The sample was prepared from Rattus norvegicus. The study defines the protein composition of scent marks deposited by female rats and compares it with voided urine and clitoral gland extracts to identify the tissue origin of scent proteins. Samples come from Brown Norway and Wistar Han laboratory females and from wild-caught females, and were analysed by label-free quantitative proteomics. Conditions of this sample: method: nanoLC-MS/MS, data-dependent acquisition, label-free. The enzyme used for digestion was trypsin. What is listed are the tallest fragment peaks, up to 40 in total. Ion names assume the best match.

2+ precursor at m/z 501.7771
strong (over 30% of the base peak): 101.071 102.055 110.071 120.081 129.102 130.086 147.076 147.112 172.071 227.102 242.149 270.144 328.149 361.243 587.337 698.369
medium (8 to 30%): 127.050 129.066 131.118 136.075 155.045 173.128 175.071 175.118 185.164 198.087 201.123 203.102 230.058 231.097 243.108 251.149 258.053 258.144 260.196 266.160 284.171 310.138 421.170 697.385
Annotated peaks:
ion	m/z
Imm-Q	101.071
Imm-E	102.055
y1-H2O	129.102
y1-NH3	130.086
a2	147.076
y1	147.112
b2	175.071
y2	260.196
b3-H2O	270.144
PET-H2O internal	310.138
PET internal	328.149
y3	361.243
y5	587.337
y6-H2O	697.385
y6-NH3	698.369
Best match: SSLQPETLK
Assignment confidence: 99%
PTMs: none | Precursor mass error: +0.3 ppm | Share of listed intensity explained: 50% | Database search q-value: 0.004 | Termini: one end was not made by the enzyme | Residues whose order the peaks leave open: L3-Q4, P5-E6